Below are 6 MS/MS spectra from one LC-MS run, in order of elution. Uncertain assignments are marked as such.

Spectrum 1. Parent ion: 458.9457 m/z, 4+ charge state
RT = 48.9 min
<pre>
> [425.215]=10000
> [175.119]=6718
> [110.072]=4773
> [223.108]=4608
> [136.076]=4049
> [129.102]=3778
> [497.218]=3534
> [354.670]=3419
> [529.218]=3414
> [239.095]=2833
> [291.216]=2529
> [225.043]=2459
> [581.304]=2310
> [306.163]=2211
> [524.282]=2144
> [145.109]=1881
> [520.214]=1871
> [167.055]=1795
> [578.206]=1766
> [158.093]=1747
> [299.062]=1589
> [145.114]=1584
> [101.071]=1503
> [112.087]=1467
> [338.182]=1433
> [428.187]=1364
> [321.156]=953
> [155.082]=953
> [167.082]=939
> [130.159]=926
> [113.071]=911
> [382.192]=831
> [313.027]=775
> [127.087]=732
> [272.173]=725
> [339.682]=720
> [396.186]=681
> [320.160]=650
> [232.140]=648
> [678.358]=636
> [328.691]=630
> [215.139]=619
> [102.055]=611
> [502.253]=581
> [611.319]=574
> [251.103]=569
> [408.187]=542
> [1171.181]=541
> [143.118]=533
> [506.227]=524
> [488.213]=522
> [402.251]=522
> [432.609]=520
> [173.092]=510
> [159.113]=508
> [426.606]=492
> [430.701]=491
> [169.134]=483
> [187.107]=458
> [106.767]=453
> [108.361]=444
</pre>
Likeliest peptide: [iTRAQ4plex]-YHGHS[Phospho]M[Oxidation]SDPGVSYR
How sure: almost certain, 98%
Fragment annotation: imm(H) = 110.072 | imm(R-NH3) = 112.087 | internal-PG-CO = 127.087 | imm(Y) = 136.076 | cleaved tag = 145.109 | internal-PG = 155.082 | y1-NH3 = 158.093 | internal-VS-CO = 159.113 | y1 = 175.119 | internal-VS = 187.107 | internal-SY-CO = 223.108 | internal-SY = 251.103 | b4++ = 320.160 | y2-NH3 = 321.156 | y2 = 338.182 | y6++ = 339.682 | b5-H3PO4++ = 354.670 | y3-NH3 = 408.187 | y3 = 425.215 | b6-H3PO4++ = 428.187 | b3 = 502.253 | y4 = 524.282 | b8-H3PO4++ = 529.218 | b8++ = 578.206 | y5 = 581.304 | y6 = 678.358

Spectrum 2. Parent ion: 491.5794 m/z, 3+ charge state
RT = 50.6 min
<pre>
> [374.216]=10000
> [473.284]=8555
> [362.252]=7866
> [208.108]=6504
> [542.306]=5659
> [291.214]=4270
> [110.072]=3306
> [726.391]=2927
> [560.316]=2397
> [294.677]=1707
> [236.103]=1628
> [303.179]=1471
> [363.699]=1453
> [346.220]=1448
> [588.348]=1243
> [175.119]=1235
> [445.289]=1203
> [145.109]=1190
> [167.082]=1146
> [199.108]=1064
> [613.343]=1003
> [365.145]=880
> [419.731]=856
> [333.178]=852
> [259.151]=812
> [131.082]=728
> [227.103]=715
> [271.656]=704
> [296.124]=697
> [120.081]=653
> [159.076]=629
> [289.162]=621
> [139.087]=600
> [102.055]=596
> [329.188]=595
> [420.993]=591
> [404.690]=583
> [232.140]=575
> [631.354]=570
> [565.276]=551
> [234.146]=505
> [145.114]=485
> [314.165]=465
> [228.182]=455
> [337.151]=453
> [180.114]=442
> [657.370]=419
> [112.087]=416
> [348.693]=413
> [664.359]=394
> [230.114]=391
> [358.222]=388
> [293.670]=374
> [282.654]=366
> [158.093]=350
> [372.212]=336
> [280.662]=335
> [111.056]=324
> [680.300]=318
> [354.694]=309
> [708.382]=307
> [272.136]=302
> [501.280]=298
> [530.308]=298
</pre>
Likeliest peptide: [iTRAQ4plex]-SAAVSASS[Phospho]PEAK[iTRAQ4plex]
How sure: highly likely, 95%
Fragment annotation: imm(E) = 102.055 | internal-SA-CO = 131.082 | cleaved tag = 145.109 | internal-SA = 159.076 | internal-PE-CO = 199.108 | internal-PE = 227.103 | b1 = 232.140 | y1 = 291.214 | y4++ = 294.677 | b2 = 303.179 | y5-H3PO4++ = 329.188 | a3 = 346.220 | y2 = 362.252 | b3 = 374.216 | a4 = 445.289 | b4 = 473.284 | b5-H2O = 542.306 | b5 = 560.316 | y4 = 588.348 | b6-H2O = 613.343 | b6 = 631.354 | y5-H3PO4 = 657.370

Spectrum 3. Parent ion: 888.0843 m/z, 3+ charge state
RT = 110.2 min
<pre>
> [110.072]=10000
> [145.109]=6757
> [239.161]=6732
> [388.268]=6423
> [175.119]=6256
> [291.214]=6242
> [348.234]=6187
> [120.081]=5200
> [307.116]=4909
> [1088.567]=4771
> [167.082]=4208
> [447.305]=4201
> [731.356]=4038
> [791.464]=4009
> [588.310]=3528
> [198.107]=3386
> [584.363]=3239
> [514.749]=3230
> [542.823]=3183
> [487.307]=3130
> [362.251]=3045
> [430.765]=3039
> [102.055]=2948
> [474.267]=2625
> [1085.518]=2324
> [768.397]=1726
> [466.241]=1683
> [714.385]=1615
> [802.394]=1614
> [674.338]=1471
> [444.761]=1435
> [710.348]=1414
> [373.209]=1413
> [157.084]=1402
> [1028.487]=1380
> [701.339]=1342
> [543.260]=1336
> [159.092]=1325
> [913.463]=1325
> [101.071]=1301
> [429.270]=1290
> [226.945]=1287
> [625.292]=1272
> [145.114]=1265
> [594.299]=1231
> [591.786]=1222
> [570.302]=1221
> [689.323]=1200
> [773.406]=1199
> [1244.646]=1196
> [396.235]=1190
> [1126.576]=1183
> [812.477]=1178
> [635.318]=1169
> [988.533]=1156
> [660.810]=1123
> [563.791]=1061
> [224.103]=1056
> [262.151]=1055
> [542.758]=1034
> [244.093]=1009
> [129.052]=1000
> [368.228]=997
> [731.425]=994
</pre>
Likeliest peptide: [iTRAQ4plex]-RQPPVS[Phospho]PLTLS[Phospho]PGPEAHQGFSR
How sure: more likely than not, 75%
Not ruled out: [iTRAQ4plex]-RQPPVS[Phospho]PLT[Phospho]LSPGPEAHQGFSR (less likely, 10%)
The fragments leave the site open.
Fragment annotation (top candidate): imm(Q) = 101.071 | imm(E) = 102.055 | imm(H) = 110.072 | imm(F) = 120.081 | cleaved tag = 145.109 | y1 = 175.119 | y2 = 262.151 | b6-H3PO4++ = 396.235 | b2 = 429.270 | b7-H3PO4++ = 444.761 | y4 = 466.241 | y9++ = 514.749 | y10++ = 543.260 | y11++ = 591.786 | y5 = 594.299 | internal-PLTLS[Phospho]P = 689.323 | y6 = 731.356 | b6-H3PO4 = 791.464 | y7 = 802.394 | y9 = 1028.487 | y10 = 1085.518

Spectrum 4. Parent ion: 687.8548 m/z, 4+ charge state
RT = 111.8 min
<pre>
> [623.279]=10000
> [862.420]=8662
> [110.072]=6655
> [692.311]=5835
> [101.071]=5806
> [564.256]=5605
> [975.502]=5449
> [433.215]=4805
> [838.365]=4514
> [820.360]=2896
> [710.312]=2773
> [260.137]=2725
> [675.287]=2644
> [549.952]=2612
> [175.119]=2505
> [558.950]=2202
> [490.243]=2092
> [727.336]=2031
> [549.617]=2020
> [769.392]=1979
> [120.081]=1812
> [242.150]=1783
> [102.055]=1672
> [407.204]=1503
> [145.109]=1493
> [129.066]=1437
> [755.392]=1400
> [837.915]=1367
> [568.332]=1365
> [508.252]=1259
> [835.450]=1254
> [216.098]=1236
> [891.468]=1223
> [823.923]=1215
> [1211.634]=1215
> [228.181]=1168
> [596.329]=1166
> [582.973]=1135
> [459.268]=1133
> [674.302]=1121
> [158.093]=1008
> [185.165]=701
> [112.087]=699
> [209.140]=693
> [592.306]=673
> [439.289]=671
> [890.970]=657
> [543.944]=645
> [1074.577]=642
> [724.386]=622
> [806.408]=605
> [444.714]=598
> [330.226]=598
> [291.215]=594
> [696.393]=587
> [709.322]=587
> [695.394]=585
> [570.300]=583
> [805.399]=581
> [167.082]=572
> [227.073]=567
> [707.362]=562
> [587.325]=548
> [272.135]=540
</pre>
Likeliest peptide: [iTRAQ4plex]-DFTDSQLQEGK[iTRAQ4plex]HVIGLQMGSNR
How sure: almost certain, 99%
Fragment annotation: imm(Q) = 101.071 | imm(E) = 102.055 | imm(H) = 110.072 | imm(R-NH3) = 112.087 | imm(F) = 120.081 | cleaved tag = 145.109 | y1-NH3 = 158.093 | y1 = 175.119 | internal-SQ = 216.098 | internal-QL = 242.150 | b1 = 260.137 | y2-NH3 = 272.135 | internal-GK[iTRAQ4plex] = 330.226 | b2 = 407.204 | y4 = 433.215 | internal-EGK[iTRAQ4plex] = 459.268 | b3-H2O = 490.243 | b3 = 508.252 | b12+++ = 558.950 | y5 = 564.256 | internal-QEGK[iTRAQ4plex] = 587.325 | internal-EGK[iTRAQ4plex]H = 596.329 | b4 = 623.279 | y6-H2O = 674.302 | y6-NH3 = 675.287 | y6 = 692.311 | b5 = 710.312 | b11++ = 769.392 | y7 = 805.399 | y7 M+1 = 806.408 | b6-H2O = 820.360 | y14++ = 835.450 | b12++ = 837.915 | b6 = 838.365 | y8 = 862.420 | y15-NH3++ = 890.970 | y15-NH3++ M+1 = 891.468 | y9 = 975.502 | y10 = 1074.577 | y11 = 1211.634

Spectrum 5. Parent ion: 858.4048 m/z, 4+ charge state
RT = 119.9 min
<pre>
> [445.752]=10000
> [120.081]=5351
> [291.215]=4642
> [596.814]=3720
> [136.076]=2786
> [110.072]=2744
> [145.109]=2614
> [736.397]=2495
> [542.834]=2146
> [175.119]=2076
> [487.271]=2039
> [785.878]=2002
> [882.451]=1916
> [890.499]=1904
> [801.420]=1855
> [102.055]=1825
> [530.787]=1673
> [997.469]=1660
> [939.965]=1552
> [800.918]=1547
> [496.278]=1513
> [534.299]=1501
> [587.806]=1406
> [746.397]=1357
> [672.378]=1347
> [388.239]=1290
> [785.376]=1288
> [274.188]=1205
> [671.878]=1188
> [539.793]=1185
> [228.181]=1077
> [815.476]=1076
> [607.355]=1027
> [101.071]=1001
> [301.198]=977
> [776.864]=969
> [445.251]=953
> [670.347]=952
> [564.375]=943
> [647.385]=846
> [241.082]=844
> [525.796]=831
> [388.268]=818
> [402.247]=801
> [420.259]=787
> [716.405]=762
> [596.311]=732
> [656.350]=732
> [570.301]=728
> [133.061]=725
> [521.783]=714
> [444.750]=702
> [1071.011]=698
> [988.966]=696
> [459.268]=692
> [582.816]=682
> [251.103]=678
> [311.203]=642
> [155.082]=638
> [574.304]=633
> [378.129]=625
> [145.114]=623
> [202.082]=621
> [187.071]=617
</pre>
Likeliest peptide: [iTRAQ4plex]-FK[iTRAQ4plex]GPGDTSNFDDYEEEEIRVS[Phospho]INEK[iTRAQ4plex]
How sure: almost certain, 99%
Fragment annotation: imm(E) = 102.055 | imm(F) = 120.081 | imm(Y) = 136.076 | cleaved tag = 145.109 | internal-GP = 155.082 | internal-SN = 202.082 | y1-NH3 = 274.188 | y1 = 291.215 | b3++ = 311.203 | internal-FDD = 378.129 | b5++ = 388.239 | y2-H2O = 402.247 | y2 = 420.259 | b6++ = 445.752 | b7-H2O++ = 487.271 | b7++ = 496.278 | b8-H2O++ = 530.787 | y3 = 534.299 | b8++ = 539.793 | y8-H3PO4++ = 542.834 | b2 = 564.375 | y8-H2O++ = 582.816 | b9-H2O++ = 587.806 | b9++ = 596.814 | y9-H3PO4++ = 607.355 | y4 = 647.385 | y9++ = 656.350 | b10++ = 670.347 | y10-H3PO4++ = 671.878 | y10-H3PO4++ M+1 = 672.378 | y5-H3PO4 = 716.405 | y11-H3PO4++ = 736.397 | b12-NH3++ = 776.864 | b12++ = 785.376 | b12++ M+1 = 785.878 | y12-H3PO4++ = 800.918 | y12-H3PO4++ M+1 = 801.420 | y6-H3PO4 = 815.476 | y13-H3PO4++ = 882.451 | b6 = 890.499 | y14-H3PO4++ = 939.965 | y15-H3PO4++ = 997.469 | y16-H3PO4++ = 1071.011

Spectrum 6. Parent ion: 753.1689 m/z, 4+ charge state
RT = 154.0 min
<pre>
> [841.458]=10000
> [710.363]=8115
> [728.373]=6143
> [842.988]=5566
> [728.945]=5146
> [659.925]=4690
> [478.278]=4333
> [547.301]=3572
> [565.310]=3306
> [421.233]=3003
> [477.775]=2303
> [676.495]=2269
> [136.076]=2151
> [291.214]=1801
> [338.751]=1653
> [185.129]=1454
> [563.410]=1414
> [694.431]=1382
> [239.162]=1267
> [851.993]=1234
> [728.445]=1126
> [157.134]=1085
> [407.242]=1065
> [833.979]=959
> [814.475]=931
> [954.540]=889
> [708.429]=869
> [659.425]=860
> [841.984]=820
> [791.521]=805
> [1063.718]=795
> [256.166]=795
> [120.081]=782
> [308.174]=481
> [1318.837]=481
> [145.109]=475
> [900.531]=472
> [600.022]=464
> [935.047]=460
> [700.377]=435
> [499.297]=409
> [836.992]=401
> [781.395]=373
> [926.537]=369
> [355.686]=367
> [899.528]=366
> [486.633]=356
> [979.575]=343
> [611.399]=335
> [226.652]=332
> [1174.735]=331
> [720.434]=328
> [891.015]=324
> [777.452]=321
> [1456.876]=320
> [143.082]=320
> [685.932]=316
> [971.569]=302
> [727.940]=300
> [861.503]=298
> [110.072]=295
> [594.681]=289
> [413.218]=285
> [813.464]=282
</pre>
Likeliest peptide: [iTRAQ4plex]-YVASYLLAALGGNSS[Phospho]PSAK[iTRAQ4plex]DIK[iTRAQ4plex]K[iTRAQ4plex]
How sure: highly likely, 95%
Fragment annotation: imm(Y) = 136.076 | internal-AA = 143.082 | cleaved tag = 145.109 | internal-LA-CO = 157.134 | internal-LA = 185.129 | internal-LAA = 256.166 | y1 = 291.214 | b1 = 308.174 | y3++ = 338.751 | b2 = 407.242 | b3 = 478.278 | b4-H2O = 547.301 | y2 = 563.410 | b4 = 565.310 | y7++ = 611.399 | y8++ = 659.925 | y3 = 676.495 | y9-H3PO4++ = 694.431 | a5 = 700.377 | b5-H2O = 710.363 | b5 = 728.373 | y4 = 791.521 | a6 = 813.464 | b6 = 841.458 | y13-H3PO4++ = 851.993 | b7 = 954.540 | y16-H3PO4++ = 979.575 | y5 = 1063.718 | y8 = 1318.837

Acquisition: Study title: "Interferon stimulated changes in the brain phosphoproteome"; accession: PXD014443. The sample was prepared from Mus musculus. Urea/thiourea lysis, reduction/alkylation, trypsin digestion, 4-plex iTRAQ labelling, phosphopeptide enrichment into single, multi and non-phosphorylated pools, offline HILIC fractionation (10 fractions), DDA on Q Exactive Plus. Sample details: material: primary astrocytes; extract: singly phosphorylated peptides; fraction: 2. Cleaved with trypsin.